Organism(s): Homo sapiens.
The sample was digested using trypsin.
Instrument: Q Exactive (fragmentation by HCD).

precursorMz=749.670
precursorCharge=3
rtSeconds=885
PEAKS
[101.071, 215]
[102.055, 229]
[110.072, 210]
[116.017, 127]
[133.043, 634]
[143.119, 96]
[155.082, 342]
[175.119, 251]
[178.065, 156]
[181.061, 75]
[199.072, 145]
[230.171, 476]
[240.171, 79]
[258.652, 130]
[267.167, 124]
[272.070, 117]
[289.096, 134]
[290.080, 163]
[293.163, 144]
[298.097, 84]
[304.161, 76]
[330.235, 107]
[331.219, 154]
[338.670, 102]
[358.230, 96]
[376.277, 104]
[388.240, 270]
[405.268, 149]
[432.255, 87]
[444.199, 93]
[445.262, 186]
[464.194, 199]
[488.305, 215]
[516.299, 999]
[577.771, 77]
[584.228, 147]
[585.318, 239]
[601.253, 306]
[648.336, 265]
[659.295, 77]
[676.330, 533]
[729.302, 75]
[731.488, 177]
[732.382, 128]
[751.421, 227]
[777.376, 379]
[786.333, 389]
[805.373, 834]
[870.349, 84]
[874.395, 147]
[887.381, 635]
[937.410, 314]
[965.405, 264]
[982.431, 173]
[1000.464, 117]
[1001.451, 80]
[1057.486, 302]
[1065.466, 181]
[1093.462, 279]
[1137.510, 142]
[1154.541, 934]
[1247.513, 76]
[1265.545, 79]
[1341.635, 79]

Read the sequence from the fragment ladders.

In neutral form, the 3+ precursor at m/z 749.670 has a mass of 2245.988 Da.

y series, read from the C-terminus, beginning at water plus a proton (19.018):
y1 175.119: +156.101 = R
y2 304.161: +129.042 = E
y3 464.194: +160.033 = C(+57.02)
y4 601.253: +137.059 = H
y6 786.333: +185.080 = perhaps A + N, or G + Q (order unknown)
y7 887.381: +101.048 = T
y8 1000.464: +113.083 = L/I
y9 1057.486: +57.022 = G
y10 1154.541: +97.055 = P
Step from the last y ion to MH+: 1092.45 = an unresolved gap

With a proton (1.007) as the starting point, the b ladder from the N-terminus reads:
b1 331.219: +330.212 = T with the terminal +229.16
b2 388.240: +57.021 = G
b3 516.299: +128.059 = Q
b4 676.330: +160.031 = C(+57.02)
b5 805.373: +129.043 = E
b6 965.405: +160.032 = C(+57.02)
b7 1093.462: +128.057 = Q

Combined: (tmt)-TGQC(cam)EC(cam)QPGLT[185.080 Da]HC(cam)ER. These steps give only the mass of each gap. Read L as L or I.

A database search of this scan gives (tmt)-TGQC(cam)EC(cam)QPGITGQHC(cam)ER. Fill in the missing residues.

185.080: GQ, 185.080 by calculation
The peptide's calculated mass is 2245.983 Da.

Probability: 0.99
Assigned peaks: 516.299 -> b3 | 1154.541 -> y10 | 805.373 -> b5 | 887.381 -> y7 | 133.043 -> immonium C(cam) | 676.330 -> b4 | 230.171 -> intact tag | 786.333 -> y6 | 777.376 -> a5 | 155.082 -> internal PG | 937.410 -> a6 | 601.253 -> y4 | 1057.486 -> y9 | 1093.462 -> b7 | 388.240 -> b2 | 648.336 -> a4 | 965.405 -> b6 | 175.119 -> y1 | 102.055 -> immonium E | 101.071 -> immonium Q | 488.305 -> a3 | 110.072 -> immonium H | 464.194 -> y3 | 1065.466 -> a7 | 290.080 -> internal C(cam)E | 331.219 -> b1 | 584.228 -> y4-NH3 | 1137.510 -> y10-NH3 | 289.096 -> internal QC(cam) | 1000.464 -> y8 | 272.070 -> internal C(cam)E-H2O | 444.199 -> y7^2+ | 298.097 -> internal HC(cam) | 870.349 -> y7-NH3 | 577.771 -> y10^2+ | 304.161 -> y2